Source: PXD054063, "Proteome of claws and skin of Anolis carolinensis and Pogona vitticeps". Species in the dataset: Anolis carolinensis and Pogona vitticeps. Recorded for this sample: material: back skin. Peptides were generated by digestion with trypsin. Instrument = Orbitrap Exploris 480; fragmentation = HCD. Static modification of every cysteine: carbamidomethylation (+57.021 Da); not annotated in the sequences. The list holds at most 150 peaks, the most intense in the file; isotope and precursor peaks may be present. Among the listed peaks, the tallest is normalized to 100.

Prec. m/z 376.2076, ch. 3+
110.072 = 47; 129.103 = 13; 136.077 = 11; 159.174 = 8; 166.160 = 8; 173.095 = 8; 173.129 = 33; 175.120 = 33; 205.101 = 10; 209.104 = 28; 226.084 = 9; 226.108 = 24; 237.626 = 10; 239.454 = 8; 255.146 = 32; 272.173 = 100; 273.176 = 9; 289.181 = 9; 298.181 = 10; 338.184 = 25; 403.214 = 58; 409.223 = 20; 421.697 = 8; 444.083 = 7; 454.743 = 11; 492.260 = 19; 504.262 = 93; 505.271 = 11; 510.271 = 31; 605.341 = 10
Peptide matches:
  TVHATLTMPR (confidence 99%)
Mods: none
Formula: C48H83N15O14S
Theoretical neutral mass: 1125.5965 Da
Mass error: +4.0 ppm
Matched intensity: 78%
Bonds covered: 7 of 9
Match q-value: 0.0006
Protein: Pigment epithelium-derived factor isoform X1 (SERPINF1, A0ABM5ENV3)
Position in protein: 320-329
Species: Pogona vitticeps
Neutral mass: 1125.601 Da
Stretches of unproven order: T1-H3
Peak annotations:
- 110.07: immonium H
- 173.13: a2
- 175.12: y1
- 209.10: int HA
- 255.15: y2-17
- 272.17: y2
- 273.18: y2 isotope
- 338.18: b3
- 403.21: y3
- 409.22: b4
- 454.74: y8-18(2+)
- 492.26: b5-18
- 504.26: y4
- 510.27: b5
- 605.34: b6-18